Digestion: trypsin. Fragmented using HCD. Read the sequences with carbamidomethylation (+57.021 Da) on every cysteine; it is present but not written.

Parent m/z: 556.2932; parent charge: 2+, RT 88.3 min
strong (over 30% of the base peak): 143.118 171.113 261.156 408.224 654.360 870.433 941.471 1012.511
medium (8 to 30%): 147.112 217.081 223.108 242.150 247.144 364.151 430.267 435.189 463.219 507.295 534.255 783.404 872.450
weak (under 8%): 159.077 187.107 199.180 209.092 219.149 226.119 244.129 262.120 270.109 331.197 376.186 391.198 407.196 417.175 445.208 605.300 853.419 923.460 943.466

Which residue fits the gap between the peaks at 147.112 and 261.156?
The step is 114.044; asparagine (N) has residue mass 114.043 and matches it.

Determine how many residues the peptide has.
The peptide is 10 residues long.

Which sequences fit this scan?
VAASEFVFNK (prob. 0.99)

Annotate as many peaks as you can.
a2 at 143.118, y1 at 147.112, int(AS) at 159.077, b2 at 171.113, int(SE) at 217.081, int(FV-CO) at 219.149, b3 at 242.150, y2-NH3 at 244.129, int(FV) at 247.144, y2 at 261.156, int(FN) at 262.120, int(SEF) at 364.151, int(EFV) at 376.186, y3-NH3 at 391.198, y3 at 408.224, int(ASEF) at 435.189, int(SEFV) at 463.219, y4 at 507.295, b6 at 605.300, y5 at 654.360, y6 at 783.404, y7-NH3 at 853.419, y7 at 870.433, y8-H2O at 923.460, y8 at 941.471, y9 at 1012.511

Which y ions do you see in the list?
y1, y2, y3, y4, y5, y6, y7, y8 and y9.

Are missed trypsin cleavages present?
None were missed.

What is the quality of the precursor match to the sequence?
By calculation the m/z is 556.2928, which means an error of +0.8 ppm.